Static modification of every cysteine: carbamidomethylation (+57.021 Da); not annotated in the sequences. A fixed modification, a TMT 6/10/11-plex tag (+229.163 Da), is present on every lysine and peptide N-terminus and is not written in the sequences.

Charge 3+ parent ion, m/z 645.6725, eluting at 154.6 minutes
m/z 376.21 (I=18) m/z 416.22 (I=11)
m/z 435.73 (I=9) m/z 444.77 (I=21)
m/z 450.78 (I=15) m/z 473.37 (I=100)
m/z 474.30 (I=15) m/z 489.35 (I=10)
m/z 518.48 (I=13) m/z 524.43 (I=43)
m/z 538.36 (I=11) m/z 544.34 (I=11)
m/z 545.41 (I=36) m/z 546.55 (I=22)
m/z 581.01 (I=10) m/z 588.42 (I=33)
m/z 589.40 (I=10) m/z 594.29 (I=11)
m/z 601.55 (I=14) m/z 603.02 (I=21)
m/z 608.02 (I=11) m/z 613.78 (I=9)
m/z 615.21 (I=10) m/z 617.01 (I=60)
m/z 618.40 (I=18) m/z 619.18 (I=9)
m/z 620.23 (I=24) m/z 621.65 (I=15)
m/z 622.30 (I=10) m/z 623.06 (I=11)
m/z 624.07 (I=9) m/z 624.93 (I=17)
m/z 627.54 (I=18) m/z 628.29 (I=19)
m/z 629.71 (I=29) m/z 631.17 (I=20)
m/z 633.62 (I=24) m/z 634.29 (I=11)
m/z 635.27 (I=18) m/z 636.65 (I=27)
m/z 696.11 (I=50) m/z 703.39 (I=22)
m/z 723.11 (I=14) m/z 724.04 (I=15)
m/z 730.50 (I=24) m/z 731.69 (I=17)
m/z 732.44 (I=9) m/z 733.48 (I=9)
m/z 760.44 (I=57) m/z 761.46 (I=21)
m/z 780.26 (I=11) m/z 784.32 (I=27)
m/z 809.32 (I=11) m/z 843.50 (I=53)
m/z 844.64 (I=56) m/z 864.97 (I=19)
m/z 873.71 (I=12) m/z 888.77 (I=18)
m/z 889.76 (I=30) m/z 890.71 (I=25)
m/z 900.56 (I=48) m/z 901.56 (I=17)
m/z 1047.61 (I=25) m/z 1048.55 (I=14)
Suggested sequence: QWADIGFQGDDPK
Assignment confidence: 0.99
Chemical formula: C82[13C]8H133N19[15N]2O26
Monoisotopic mass: 1933.9940 Da
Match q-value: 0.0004
From protein: ELMO domain-containing protein 2 (Elmod2, Q8BGF6)
Position in protein: 151-163
Protein's organism: Mus musculus
Residues the ladder does not order: Q1-W2, A3-D4
Annotated peaks: 376.21 y1; 473.37 y2; 588.42 y3; 703.39 y4; 760.44 y5; 444.77 y6++; 518.48 y7++; 696.11 y11++; 544.34 b2; 730.50 b4; 843.50 b5; 900.56 b6; 450.78 b6++; 1047.61 b7; 524.43 b7++; 617.01 b9++; 474.30 y2 13C; 589.40 y3 13C; 761.46 y5 13C; 901.56 b6 13C; 1048.55 b7 13C

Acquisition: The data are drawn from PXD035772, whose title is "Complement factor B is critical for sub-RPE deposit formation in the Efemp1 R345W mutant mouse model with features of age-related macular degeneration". Species of origin: Mus musculus. Protein cleavage by trypsin. The spectra come from Orbitrap Fusion Lumos, and fragmentation was by CID. Fragment tolerance: 0.5 m/z.